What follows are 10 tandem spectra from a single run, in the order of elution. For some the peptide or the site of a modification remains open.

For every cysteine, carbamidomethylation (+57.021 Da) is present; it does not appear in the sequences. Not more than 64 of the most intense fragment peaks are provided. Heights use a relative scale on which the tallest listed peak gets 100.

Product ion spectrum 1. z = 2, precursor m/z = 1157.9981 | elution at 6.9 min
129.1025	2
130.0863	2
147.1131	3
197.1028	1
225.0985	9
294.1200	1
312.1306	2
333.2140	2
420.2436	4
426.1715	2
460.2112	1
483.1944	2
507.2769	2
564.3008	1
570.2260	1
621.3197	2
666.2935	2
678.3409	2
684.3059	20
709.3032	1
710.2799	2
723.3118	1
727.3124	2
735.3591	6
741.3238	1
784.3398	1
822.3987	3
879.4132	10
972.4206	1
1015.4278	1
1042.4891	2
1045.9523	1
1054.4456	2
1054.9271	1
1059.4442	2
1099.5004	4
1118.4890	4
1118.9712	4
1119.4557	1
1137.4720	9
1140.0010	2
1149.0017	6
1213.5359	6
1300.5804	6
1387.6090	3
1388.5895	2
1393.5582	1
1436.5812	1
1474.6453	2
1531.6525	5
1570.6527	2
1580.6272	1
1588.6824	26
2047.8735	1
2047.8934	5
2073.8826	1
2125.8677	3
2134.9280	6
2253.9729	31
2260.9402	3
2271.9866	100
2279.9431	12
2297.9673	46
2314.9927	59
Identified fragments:
- y1, 147.1131
- y3, 333.2140
- y4, 420.2436
- y5, 507.2769
- y6, 564.3008
- y7, 621.3197
- y8, 678.3409
- y9, 735.3591
- y10, 822.3987
- y11, 879.4132
- y12, 1042.4891
- y13, 1099.5004
- y15, 1213.5359
- y16, 1300.5804
- y17, 1387.6090
- y18, 1474.6453
- y19, 1531.6525
- y20, 1588.6824
- y26^2, 1045.9523
- b2, 225.0985
- b3, 312.1306
- b5, 426.1715
- b6, 483.1944
- b7, 570.2260
- b8, 727.3124
- b9, 784.3398
- b12, 1015.4278
- b17, 1436.5812
- b19, 1580.6272
- y1-H2O, 129.1025
- y1-NH3, 130.0863
- y20-H2O, 1570.6527
- y26-NH3, 2073.8826
- b3-H2O, 294.1200
- b8-H2O, 709.3032
- b8-NH3, 710.2799
- a2, 197.1028
- precursor-H2O^2, 1149.0017
- precursor, 2314.9927
Proposed sequence: HSSGGGSR(cit)GGSSSGGGYGSGGGGSSSVK
Match confidence: 90%
Chemical formula: C88H139N33O41; Intensity explained: 42%; From protein: Keratin, type II cytoskeletal 2 epidermal (KRT2, P35908)

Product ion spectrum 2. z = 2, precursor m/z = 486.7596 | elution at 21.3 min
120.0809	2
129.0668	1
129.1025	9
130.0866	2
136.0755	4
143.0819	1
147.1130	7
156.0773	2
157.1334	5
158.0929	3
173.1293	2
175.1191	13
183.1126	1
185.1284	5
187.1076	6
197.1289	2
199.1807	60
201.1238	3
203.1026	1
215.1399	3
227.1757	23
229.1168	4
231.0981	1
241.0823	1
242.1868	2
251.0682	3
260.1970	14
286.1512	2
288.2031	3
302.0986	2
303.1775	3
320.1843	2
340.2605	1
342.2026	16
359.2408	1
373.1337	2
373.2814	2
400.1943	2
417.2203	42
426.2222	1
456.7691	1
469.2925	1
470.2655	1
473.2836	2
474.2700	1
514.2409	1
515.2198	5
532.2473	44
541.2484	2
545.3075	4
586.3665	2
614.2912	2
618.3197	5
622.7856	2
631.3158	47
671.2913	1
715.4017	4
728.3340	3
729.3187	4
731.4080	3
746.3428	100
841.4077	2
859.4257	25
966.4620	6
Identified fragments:
- y1, 175.1191
- y2, 303.1775
- y3, 417.2203
- y4, 532.2473
- y5, 631.3158
- y6, 746.3428
- y7, 859.4257
- b2, 227.1757
- b3, 342.2026
- y1-NH3, 158.0929
- y2-NH3, 286.1512
- y3-NH3, 400.1943
- y4-H2O, 514.2409
- y4-NH3, 515.2198
- y5-NH3, 614.2912
- y6-H2O, 728.3340
- y6-NH3, 729.3187
- a2, 199.1807
- internal LD-CO, 201.1238
- internal LD, 229.1168
Proposed sequence: LLDVN(deam)NQR
Match confidence: 99%
Chemical formula: C40H69N13O15; Intensity explained: 76%; From protein: Agrin (AGRN, O00468)

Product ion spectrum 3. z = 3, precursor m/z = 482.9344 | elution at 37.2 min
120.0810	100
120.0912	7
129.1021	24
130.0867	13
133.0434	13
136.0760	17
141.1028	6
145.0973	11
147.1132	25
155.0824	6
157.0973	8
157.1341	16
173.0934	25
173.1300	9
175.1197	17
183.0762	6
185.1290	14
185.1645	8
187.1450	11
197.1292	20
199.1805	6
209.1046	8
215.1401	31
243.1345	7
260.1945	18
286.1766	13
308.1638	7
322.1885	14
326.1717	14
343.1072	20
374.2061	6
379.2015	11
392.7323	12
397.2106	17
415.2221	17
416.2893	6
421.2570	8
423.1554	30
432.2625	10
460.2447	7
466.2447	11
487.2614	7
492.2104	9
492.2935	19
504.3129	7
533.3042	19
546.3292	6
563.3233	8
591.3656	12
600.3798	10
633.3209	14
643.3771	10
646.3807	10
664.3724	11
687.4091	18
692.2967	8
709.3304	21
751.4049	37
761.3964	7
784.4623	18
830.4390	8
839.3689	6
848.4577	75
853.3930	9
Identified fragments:
- y1, 147.1132
- y2, 260.1945
- y3, 416.2893
- y4, 563.3233
- y5, 664.3724
- y6, 751.4049
- y7, 848.4577
- b2, 243.1345
- b4, 415.2221
- y1-H2O, 129.1021
- y1-NH3, 130.0867
- y6-CH4SO, 687.4091
- y7-CH4SO, 784.4623
- y7-H2O, 830.4390
- b3-H2O, 326.1717
- b4-H2O, 397.2106
- a2, 215.1401
- internal ITA, 286.1766
- internal STM(ox)K(fo), 492.2104
Proposed sequence: EITALAPSTM(ox)K(fo)IK
Match confidence: 90%
Chemical formula: C63H111N15O21S; Intensity explained: 38%

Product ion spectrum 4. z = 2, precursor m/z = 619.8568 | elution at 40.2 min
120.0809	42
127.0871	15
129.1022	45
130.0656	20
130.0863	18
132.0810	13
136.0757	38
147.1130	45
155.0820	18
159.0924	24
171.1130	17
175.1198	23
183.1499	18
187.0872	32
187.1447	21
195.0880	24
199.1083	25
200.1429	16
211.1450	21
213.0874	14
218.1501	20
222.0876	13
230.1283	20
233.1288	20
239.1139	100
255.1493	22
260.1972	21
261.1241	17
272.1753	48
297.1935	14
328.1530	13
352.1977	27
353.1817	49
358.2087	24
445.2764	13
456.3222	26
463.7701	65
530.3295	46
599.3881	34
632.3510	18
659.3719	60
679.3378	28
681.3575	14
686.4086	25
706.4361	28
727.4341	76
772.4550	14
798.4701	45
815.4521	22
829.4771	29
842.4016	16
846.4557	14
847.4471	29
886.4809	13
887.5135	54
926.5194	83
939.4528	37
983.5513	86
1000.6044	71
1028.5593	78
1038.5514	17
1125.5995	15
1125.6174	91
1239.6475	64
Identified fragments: nothing assigned
Proposed sequence: none found

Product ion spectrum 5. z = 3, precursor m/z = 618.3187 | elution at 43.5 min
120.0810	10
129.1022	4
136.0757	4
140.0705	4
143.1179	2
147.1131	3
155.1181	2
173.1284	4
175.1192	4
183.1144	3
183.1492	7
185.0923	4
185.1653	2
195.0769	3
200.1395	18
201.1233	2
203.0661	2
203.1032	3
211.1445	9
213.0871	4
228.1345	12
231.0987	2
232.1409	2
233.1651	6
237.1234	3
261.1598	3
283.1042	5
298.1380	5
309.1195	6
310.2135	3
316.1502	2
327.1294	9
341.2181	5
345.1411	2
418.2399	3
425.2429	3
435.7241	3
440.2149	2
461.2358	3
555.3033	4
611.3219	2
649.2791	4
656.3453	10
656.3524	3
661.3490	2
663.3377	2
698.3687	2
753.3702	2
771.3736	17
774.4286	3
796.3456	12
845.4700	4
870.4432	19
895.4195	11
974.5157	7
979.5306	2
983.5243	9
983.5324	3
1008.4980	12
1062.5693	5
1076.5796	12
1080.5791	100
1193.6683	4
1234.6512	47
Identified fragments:
- y1, 175.1192
- y3, 418.2399
- y4, 555.3033
- y5, 656.3453
- y6, 771.3736
- y7, 870.4432
- y7^2, 435.7241
- y8, 983.5243
- y9, 1080.5791
- y10, 1193.6683
- y12^2, 698.3687
- b2, 231.0987
- b3, 345.1411
- y6-H2O, 753.3702
- y9-H2O, 1062.5693
- b2-H2O, 213.0871
- b3-H2O, 327.1294
- b4-H2O, 440.2149
- a2, 203.1032
- internal SL-CO, 173.1284
- internal SL-H2O, 183.1144
- internal LP-CO, 183.1492
- internal NL-CO, 200.1395
- internal SL, 201.1233
- internal DS, 203.0661
- internal LP, 211.1445
- internal NL, 228.1345
- internal LDS-H2O, 298.1380
- internal PLV, 310.2135
- internal LDS, 316.1502
- internal PLVD, 425.2429
Proposed sequence: ETNLDSLPLVDTHSK(fo)R
Match confidence: 85%
Chemical formula: C78H129N23O29; Intensity explained: 58%; From protein: Vimentin (VIM, P08670)

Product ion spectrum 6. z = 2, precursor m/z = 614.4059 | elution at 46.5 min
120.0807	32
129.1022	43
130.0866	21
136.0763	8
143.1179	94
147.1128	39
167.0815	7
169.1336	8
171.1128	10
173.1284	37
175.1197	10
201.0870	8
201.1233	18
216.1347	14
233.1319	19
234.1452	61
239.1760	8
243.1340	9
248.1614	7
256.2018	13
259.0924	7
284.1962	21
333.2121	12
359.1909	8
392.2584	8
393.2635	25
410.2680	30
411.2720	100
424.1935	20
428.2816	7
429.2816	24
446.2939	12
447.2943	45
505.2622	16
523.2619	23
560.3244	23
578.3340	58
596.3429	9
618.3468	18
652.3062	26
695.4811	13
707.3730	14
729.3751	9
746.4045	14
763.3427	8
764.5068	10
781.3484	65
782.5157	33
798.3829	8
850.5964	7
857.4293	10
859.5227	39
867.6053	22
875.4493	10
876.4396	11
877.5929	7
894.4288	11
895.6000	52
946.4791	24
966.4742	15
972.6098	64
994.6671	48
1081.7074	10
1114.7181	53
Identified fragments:
- y1, 147.1128
- y2, 234.1452
- y3, 333.2121
- y4, 446.2939
- y10, 1114.7181
- b2, 284.1962
- b6, 695.4811
- b7, 782.5157
- b8, 895.6000
- b9, 994.6671
- b10, 1081.7074
- y1-H2O, 129.1022
- y1-NH3, 130.0866
- y2-H2O, 216.1347
- y4-H2O, 428.2816
- b7-H2O, 764.5068
- b8-H2O, 877.5929
- a2, 256.2018
- a8, 867.6053
- immonium K(ac), 143.1179
Proposed sequence: IK(ac)LGLKSLVSK
Match confidence: 40%
Other contenders: IKLGLK(ac)SLVSK (prob. 25%); IK(ac)LGIKSLVSK (prob. 10%); (ac)-IKLGLKSLVSK (prob. 10%)

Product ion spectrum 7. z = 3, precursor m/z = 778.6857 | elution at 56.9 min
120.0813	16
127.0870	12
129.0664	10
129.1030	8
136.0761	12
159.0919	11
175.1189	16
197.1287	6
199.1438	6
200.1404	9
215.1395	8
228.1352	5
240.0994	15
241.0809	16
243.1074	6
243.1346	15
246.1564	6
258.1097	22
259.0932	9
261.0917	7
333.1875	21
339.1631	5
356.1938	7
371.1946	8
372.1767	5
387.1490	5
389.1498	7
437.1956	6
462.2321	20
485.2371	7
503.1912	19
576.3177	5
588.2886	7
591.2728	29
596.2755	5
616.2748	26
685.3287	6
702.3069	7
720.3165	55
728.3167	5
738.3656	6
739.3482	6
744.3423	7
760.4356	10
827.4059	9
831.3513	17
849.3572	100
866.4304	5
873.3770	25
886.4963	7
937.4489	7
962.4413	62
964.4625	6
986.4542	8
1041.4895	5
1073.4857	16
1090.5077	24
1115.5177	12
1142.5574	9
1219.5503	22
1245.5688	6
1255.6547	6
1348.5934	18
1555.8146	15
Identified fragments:
- y1, 175.1189
- y2, 246.1564
- y3, 333.1875
- y4, 462.2321
- y5, 591.2728
- y6, 720.3165
- y7, 849.3572
- y8, 962.4413
- y9, 1090.5077
- y10, 1219.5503
- y11, 1348.5934
- b2, 261.0917
- b3, 389.1498
- b4, 503.1912
- b5, 616.2748
- b6, 744.3423
- b7, 873.3770
- b8, 986.4542
- b9, 1115.5177
- y6-H2O, 702.3069
- y7-H2O, 831.3513
- y9-NH3, 1073.4857
- y16-H2O^2, 964.4625
- internal NI-CO, 200.1404
- internal EL-CO, 215.1395
- internal NI, 228.1352
- internal EE-H2O, 241.0809
- internal QN, 243.1074
- internal EL, 243.1346
- internal Q(deam)Q, 258.1097
- internal EE, 259.0932
- internal QNI, 356.1938
- internal IQE, 371.1946
- internal ELE, 372.1767
- internal EEQ, 387.1490
- internal Q(deam)QNI, 485.2371
Proposed sequence: MQ(deam)QNIQELEEQLEEEESAR
Match confidence: 90%
Chemical formula: C94H152N26O41S; Intensity explained: 74%; From protein: Myosin-9 (MYH9, P35579)

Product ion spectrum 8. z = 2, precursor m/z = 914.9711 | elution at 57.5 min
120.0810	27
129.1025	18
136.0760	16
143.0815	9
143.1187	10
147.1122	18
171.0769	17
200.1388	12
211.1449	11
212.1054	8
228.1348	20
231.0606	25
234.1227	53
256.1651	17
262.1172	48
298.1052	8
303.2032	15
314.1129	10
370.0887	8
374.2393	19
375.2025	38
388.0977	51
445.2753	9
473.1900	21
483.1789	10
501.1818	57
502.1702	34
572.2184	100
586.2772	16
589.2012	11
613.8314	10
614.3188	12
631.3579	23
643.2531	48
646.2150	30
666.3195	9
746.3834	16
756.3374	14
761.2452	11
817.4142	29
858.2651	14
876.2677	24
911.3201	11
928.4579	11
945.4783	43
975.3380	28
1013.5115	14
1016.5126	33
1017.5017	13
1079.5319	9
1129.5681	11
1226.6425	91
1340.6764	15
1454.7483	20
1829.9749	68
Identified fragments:
- y1, 147.1122
- y2, 303.2032
- y3, 374.2393
- y4, 445.2753
- y5, 631.3579
- y6, 746.3834
- y7, 817.4142
- y8, 945.4783
- y9, 1016.5126
- y11, 1226.6425
- y11^2, 613.8314
- y12, 1340.6764
- y13, 1454.7483
- b2, 262.1172
- b3, 375.2025
- y1-H2O, 129.1025
- y5-NH3, 614.3188
- y8-NH3, 928.4579
- a2, 234.1227
- internal AA, 143.0815
- internal IN-CO, 200.1388
- internal PL, 211.1449
- internal IN, 228.1348
- immonium F, 120.0810
Proposed sequence: NFINNPLAQADWAAK(fo)K
Match confidence: 90%
Chemical formula: C83H125N23O24; Intensity explained: 45%; From protein: Myosin-9 (MYH9, P35579)

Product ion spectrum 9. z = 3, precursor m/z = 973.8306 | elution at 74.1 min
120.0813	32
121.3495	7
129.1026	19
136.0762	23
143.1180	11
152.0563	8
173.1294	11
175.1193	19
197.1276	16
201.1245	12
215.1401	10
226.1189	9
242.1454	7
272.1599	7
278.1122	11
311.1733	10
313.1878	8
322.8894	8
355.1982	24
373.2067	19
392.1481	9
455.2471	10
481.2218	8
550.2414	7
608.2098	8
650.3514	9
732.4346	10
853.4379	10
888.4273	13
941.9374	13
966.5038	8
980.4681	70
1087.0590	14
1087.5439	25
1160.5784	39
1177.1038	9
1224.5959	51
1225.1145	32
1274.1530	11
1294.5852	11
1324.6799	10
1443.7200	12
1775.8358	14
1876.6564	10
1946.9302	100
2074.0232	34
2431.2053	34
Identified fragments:
- y1, 175.1193
- y8, 980.4681
- y14, 1775.8358
- y14^2, 888.4273
- y17, 2074.0232
- y18^2, 1087.0590
- y19^2, 1160.5784
- y20^2, 1224.5959
- y21^2, 1274.1530
- y22^2, 1324.6799
- b3, 272.1599
- b4, 373.2067
- y20-NH3, 2431.2053
- b4-H2O, 355.1982
- internal TV-CO, 173.1294
- internal LT-H2O, 197.1276
- internal TV, 201.1245
- internal LT, 215.1401
- immonium F, 120.0813
- immonium Y, 136.0762
Proposed sequence: SALTVQFVQGIFVEK(me)YDPTIEDSYR
Match confidence: 25%
Other contenders: SALTVQFVQGIFVE(me)KYDPTIEDSYR (prob. 5%); SALTVQFVQGIFVEKYD(me)PTIEDSYR (prob. 5%)
These differ only in where the modification sits.

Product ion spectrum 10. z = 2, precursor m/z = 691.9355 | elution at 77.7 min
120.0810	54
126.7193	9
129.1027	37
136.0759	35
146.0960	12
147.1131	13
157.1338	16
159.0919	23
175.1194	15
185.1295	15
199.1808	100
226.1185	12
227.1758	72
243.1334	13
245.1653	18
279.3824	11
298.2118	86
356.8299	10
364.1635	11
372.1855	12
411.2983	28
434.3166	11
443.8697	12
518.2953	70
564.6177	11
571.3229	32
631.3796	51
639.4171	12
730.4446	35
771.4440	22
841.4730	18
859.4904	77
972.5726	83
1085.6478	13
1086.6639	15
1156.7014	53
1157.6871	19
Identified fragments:
- y1, 147.1131
- y4, 518.2953
- y5, 631.3796
- y6, 730.4446
- y7, 859.4904
- y8, 972.5726
- y9, 1085.6478
- y10, 1156.7014
- b2, 227.1758
- b3, 298.2118
- b4, 411.2983
- y1-H2O, 129.1027
- y7-H2O, 841.4730
- a2, 199.1808
- internal IA-CO, 157.1338
- internal IA, 185.1295
- internal LE, 243.1334
- internal SQK(fo), 372.1855
Proposed sequence: LIALLEVLSQK(fo)K
Match confidence: 85%
Chemical formula: C64H115N15O18; Intensity explained: 70%; From protein: Filamin-A (FLNA, P21333)

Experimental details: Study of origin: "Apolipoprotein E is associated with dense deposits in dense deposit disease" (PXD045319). organism=Homo sapiens. The study compares the glomerular proteome of two forms of C3 glomerulopathy, dense deposit disease and C3 glomerulonephritis, to explain why deposits appear dense only in dense deposit disease. Glomeruli were laser-microdissected from kidney biopsies of patient cases and controls and analysed by label-free LC-MS/MS. The sample: material: laser-microdissected glomeruli (FFPE kidney biopsy). Protein digestion was performed with trypsin.